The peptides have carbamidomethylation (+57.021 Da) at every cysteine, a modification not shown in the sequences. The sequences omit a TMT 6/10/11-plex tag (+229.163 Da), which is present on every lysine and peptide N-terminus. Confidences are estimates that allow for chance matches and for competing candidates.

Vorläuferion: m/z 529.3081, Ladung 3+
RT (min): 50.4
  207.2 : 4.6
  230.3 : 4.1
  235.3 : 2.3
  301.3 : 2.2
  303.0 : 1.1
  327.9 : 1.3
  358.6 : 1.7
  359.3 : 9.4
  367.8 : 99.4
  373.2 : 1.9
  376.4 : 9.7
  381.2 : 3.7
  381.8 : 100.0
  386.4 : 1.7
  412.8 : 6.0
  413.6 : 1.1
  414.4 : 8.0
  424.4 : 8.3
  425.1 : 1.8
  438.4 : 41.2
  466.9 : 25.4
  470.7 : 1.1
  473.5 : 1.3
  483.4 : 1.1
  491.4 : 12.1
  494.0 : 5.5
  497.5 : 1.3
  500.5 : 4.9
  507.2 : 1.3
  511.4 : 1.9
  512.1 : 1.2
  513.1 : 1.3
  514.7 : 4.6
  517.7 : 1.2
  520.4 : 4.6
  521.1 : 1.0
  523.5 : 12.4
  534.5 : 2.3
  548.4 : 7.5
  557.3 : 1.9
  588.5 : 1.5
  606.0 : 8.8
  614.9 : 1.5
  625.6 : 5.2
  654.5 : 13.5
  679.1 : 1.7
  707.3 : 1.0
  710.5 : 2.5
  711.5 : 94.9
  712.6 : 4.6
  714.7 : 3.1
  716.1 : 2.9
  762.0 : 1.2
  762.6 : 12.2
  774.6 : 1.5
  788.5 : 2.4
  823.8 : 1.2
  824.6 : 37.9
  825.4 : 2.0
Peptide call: ALNPHIGYDK
Conf.: firm, 99%
PTMs: only the fixed ones
Elemental formula: C67[13C]8H118N16[15N]2O19
Monoisotopic mass: 1584.9030 Da
Bonds covered: 8 of 9
Neutral mass: 1584.902 Da
Matched peaks: 376.4 -> y1+; 491.4 -> y2+; 654.5 -> y3+; 711.5 -> y4+; 824.6 -> y5+; 412.8 -> y5++; 301.3 -> b1+; 414.4 -> b2+; 625.6 -> b4+; 762.6 -> b5+; 381.8 -> b5++; 438.4 -> b6++; 466.9 -> b7++; 548.4 -> b8++; 606.0 -> b9++; 359.3 -> y1-NH3+; 500.5 -> a3+; 523.5 -> prec-H2O+++; 712.6 -> y4+ isotope; 825.4 -> y5+ isotope

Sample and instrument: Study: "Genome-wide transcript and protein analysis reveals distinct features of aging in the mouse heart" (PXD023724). The biological material was derived from Mus musculus. Conditions of this sample: strain: Diversity Outbred; material: heart; mixed in run: 10 mice of ages 6, 12 and 18 months, both sexes. The protease here was trypsin. Spectra were acquired by CID fragmentation; the instrument was Orbitrap Fusion. Expect fragment mass errors of up to 0.5 m/z.